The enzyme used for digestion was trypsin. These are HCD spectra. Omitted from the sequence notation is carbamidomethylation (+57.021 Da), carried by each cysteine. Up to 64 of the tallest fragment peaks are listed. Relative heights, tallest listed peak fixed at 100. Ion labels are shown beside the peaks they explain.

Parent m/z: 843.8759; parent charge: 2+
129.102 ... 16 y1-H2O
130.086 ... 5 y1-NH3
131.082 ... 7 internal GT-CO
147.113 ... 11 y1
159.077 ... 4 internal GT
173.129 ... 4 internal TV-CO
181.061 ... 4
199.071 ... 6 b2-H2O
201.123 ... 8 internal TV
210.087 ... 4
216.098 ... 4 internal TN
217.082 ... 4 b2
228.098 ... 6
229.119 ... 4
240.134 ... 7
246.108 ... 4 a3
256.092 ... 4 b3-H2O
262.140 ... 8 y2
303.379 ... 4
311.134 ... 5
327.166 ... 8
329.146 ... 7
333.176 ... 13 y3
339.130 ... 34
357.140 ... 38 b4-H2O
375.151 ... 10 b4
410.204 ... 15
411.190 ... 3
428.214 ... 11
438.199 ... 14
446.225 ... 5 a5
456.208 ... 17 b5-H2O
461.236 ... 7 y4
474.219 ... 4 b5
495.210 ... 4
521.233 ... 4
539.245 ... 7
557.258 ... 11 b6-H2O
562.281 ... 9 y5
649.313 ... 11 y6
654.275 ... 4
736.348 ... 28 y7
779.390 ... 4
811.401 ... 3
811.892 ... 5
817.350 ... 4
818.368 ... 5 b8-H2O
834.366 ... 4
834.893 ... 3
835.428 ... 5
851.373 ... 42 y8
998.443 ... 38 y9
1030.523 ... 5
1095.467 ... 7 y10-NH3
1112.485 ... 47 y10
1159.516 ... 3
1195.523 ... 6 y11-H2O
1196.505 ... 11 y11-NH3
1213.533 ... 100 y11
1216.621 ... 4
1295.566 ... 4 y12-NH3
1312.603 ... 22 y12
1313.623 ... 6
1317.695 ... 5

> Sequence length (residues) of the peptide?
A total of 16 residues.

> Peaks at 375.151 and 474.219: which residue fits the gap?
Observed difference: 99.068. Matching residue: valine (V). Residue mass: 99.068.

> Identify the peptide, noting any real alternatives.
ESGTVTNFDSSTQADK (0.99)

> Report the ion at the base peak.
The annotation at m/z 1213.533 is y11, which stands for the last 11 residues (TNFDSSTQADK), charge 1+.

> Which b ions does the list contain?
b2, b4 and b5.